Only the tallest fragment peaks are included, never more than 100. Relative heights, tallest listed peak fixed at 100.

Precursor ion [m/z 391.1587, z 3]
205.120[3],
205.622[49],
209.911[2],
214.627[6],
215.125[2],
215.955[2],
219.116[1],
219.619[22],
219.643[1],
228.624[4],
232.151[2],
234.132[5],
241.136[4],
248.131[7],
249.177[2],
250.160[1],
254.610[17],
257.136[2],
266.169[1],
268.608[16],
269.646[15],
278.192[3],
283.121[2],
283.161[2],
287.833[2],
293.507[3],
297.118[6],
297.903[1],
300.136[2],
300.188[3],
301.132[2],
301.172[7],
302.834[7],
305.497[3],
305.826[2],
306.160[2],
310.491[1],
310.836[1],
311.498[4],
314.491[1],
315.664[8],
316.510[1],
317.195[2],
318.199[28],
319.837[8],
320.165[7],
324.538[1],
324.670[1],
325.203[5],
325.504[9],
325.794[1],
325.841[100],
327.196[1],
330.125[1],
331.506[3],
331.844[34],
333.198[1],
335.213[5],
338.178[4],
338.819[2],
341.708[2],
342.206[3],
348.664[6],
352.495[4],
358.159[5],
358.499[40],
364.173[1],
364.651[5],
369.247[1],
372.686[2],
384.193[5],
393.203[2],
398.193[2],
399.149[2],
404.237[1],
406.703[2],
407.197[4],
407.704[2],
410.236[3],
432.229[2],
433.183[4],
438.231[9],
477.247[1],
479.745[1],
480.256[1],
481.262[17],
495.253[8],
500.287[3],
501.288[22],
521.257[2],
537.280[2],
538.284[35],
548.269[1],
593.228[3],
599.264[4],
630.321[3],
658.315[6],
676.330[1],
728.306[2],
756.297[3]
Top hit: S(ph)R(+6)S(ph)HGYHR(+6)
ID confidence: 0.99
PTMs: phosphorylation on S1, a heavy SILAC label on R2, phosphorylation on S3 and a heavy SILAC label on R8; Elemental formula: C29[13C]12H64N18O18P2; Calculated mass: 1170.4524 Da; Precursor error: +1.6 ppm; Intensity explained: 30%; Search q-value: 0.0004; Order not fixed by the main ion series: S1-R2, H7-R8
Explained peaks:
232.151 b2-98
241.136 y3^2
268.608 b4-98^2
269.646 y4^2
297.118 b5-98^2
300.188 y2-18
301.172 y2-17
318.199 y2
330.125 b2
338.178 y5^2
358.499 precursor-98^3
372.686 y6-98^2
399.149 b3-98
481.262 y3
521.257 y4-17
538.284 y4
593.228 b5-98
658.315 y5-17
756.297 b6-98

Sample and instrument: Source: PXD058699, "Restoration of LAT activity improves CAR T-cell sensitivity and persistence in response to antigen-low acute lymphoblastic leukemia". In terms of species, the sample is from Homo sapiens. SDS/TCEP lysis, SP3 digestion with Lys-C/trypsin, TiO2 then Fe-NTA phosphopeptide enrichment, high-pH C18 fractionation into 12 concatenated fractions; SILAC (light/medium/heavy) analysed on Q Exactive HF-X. Experimental condition: strain: Jurkat (CD22BBz CAR clone) co-incubated with NALM6; material: cells; time: 15 min co-incubation; extract: phosphopeptides (TiO2 and Fe-NTA enrichment); fraction: high pH fraction 11. Enzymatic digestion was performed using trypsin. Tandem mass spectra were obtained on Q Exactive HF-X by means of HCD fragmentation.